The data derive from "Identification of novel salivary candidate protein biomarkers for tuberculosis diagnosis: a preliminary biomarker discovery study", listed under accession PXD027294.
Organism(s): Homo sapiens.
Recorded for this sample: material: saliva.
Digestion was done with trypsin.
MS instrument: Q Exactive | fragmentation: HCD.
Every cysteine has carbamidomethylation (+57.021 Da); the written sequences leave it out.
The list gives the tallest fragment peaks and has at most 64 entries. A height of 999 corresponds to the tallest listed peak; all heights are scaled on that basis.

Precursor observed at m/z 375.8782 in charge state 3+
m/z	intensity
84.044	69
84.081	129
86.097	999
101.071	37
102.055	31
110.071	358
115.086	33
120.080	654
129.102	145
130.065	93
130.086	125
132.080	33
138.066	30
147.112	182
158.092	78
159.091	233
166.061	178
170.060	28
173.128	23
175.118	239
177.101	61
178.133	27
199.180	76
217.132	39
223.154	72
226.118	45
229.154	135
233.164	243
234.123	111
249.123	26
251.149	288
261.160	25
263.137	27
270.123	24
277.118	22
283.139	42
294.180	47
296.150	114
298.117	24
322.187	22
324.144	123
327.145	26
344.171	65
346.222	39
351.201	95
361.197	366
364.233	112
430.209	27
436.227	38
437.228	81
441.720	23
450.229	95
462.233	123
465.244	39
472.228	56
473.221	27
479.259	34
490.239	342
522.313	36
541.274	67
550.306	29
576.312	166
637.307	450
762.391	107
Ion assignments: 86.097 imm. L/I; 120.080 imm. F; 110.071 imm. H; 251.149 int. IH; 159.091 imm. W; 147.112 y1; 576.312 y5; 129.102 y1-H2O; 84.081 imm. K-NH3; 130.086 y1-NH3; 324.144 int. HW; 462.233 y4-NH3; 296.150 int. HW-CO; 364.233 b3; 762.391 y6; 351.201 y3; 450.229 y7++; 437.228 int. IHW; 199.180 a2; 223.154 int. IH-CO; 84.044 imm. Q-NH3; 294.180 y2; 226.118 int. PQ; 283.139 int. PQG; 346.222 b3-H2O; 101.071 imm. Q; 522.313 a4; 479.259 y4; 550.306 b4; 430.209 int. PQGF; 441.720 y7-NH3++
Putative peptide: LIHWPQGFK (99%)
Mods: none
Calculated mass: 1124.6131 Da
Cleavages seen: 7 of 8
Precursor neutral mass: 1124.613 Da
Specificity: one end was not made by the enzyme
Stretches of unproven order: none